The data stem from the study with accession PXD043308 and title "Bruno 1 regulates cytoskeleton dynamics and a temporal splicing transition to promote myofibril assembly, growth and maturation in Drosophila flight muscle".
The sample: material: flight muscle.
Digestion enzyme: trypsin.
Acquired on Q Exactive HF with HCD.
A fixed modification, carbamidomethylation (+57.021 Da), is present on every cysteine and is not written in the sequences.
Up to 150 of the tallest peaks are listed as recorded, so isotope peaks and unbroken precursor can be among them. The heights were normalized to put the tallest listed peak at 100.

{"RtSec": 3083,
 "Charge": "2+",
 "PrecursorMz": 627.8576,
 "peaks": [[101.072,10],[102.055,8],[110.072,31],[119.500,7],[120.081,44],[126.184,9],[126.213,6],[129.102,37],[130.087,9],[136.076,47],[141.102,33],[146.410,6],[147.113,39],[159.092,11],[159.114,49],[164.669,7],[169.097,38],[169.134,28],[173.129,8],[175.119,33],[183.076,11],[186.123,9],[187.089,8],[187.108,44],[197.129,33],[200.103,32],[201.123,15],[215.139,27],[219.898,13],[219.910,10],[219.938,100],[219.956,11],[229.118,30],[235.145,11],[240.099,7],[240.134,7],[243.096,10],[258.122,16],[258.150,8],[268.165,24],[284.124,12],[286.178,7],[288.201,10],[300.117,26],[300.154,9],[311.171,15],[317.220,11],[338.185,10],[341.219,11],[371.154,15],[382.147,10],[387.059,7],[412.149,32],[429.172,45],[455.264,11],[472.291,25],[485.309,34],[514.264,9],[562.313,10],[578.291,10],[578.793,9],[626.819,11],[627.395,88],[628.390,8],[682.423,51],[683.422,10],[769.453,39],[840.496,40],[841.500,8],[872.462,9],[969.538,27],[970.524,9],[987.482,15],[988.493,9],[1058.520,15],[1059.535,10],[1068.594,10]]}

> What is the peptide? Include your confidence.
1) SVVEASPIPLSR 0.99

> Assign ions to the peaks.
| m/z | ion |
|---|---|
| 102.055 | imm(E) |
| 159.114 | a2 |
| 169.097 | b2-18 |
| 175.119 | y1 |
| 187.108 | b2 |
| 268.165 | b3-18 |
| 286.178 | b3 |
| 300.154 | VEA internal |
| 455.264 | y4-17 |
| 472.291 | y4 |
| 682.423 | y6 |
| 683.422 | y6 M+1 |
| 769.453 | y7 |
| 840.496 | y8 |
| 841.500 | y8 M+1 |
| 969.538 | y9 |
| 1068.594 | y10 |